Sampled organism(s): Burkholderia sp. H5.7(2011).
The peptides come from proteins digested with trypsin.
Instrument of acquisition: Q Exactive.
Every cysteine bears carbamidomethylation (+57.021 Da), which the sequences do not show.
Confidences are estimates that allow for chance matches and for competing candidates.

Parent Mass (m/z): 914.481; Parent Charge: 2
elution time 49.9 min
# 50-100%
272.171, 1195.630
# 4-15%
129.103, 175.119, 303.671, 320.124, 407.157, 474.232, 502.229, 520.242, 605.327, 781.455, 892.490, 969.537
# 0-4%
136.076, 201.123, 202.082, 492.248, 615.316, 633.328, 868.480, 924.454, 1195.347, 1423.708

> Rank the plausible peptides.
LSFGDLPETSPILADPR (prob. 99%)

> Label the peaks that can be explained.
y_1: 175.119
b_2: 201.123
y_2: 272.171
internal FGD: 320.124
internal SFGD: 407.157
a_5: 492.248
b_5-H2O: 502.229
b_5: 520.242
a_6: 605.327
b_6-H2O: 615.316
b_6: 633.328
y_7: 781.455
y_8: 868.480
y_9: 969.537
y_11: 1195.630

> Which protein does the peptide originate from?
DUF2863 family protein (DM43_5029, A0AA89CFL1, Burkholderia cepacia), residues 176 to 192 (other genes whose proteins hold it: 8).

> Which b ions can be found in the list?
b2, b5 and b6.